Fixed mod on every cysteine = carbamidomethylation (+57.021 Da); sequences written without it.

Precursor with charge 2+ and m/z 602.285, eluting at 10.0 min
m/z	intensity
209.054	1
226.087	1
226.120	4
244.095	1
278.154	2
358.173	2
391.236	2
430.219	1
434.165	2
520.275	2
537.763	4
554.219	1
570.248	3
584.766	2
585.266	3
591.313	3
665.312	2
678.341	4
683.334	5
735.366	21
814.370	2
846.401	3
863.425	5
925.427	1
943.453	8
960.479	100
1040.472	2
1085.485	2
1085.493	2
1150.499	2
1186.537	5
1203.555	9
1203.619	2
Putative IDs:
1. ENPQGSAEIMK | 99%
Mods: none | Calculated monoisotopic mass: 1202.5601 Da | Backbone bonds with an ion: 9 of 10 | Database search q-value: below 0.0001 | Species: Akkermansia muciniphila
Peaks accounted for:
y2: 278.154
y3: 391.236
y4: 520.275
y5: 591.313
y6: 678.341
y7: 735.366
y8: 863.425
y9: 960.479
y10^2: 537.763
b2: 244.095
y8-NH3: 846.401
y9-NH3: 943.453
p: 1203.555
PQ internal: 226.120
PQGSAE internal: 570.248

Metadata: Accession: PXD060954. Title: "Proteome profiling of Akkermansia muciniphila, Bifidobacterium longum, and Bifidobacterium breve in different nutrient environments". The sample under study is from Akkermansia muciniphila ATCC BAA-835. Recorded for this sample: strain: ATCC BAA-835; treatment: monoculture; medium: BHI base medium; material: cell pellet; time: 24 h. The peptides result from digestion with trypsin. The instrument used was timsTOF Pro.